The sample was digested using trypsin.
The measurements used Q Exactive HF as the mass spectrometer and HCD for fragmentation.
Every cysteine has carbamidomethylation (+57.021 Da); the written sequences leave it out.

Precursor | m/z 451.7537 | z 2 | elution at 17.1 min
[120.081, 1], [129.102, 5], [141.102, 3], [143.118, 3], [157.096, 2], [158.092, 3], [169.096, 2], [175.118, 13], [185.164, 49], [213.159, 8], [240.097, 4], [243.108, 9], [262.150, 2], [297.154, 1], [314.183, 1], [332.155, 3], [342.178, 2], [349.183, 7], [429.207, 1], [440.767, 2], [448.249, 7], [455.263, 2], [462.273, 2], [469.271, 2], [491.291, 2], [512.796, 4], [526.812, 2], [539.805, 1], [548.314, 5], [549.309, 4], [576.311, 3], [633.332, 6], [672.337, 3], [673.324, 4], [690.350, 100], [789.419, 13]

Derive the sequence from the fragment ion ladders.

Charge 2+ and m/z 451.7537 put the neutral mass of the precursor at 901.493 Da.

Reading from the C-terminal end, the y series starts at water plus a proton (19.018):
y1 175.118: +156.100 = R
y2 262.150: +87.032 = S
y3 349.183: +87.033 = S
y4 448.249: +99.066 = V
y5 576.311: +128.062 = Q
y6 633.332: +57.021 = G
y7 690.350: +57.018 = G
y8 789.419: +99.069 = V
From the end of the y ladder to the whole peptide (MH+): 113.08 = L/I

b-ion series, N-terminus onward, starting at 1.007 (a proton):
b2 213.159: +212.152 = a gap consistent with L/I + V
b 455.263: +242.104 = a gap consistent with N + Q

LVGGQVSSR, calculated mass 901.498 Da, is the peptide that was matched. Caveat: nothing in these steps tells L from I.

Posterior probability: 0.99
Peak annotations: 175.118 -> y1+, 262.150 -> y2+, 349.183 -> y3+, 448.249 -> y4+, 576.311 -> y5+, 633.332 -> y6+, 690.350 -> y7+, 789.419 -> y8+, 213.159 -> b2+, 455.263 -> b5+, 158.092 -> y1-NH3+, 332.155 -> y3-NH3+, 672.337 -> y7-H2O+, 673.324 -> y7-NH3+, 185.164 -> a2+, 129.102 -> VG-CO internal, 157.096 -> VG internal, 243.108 -> GGQ internal, 342.178 -> VGGQ internal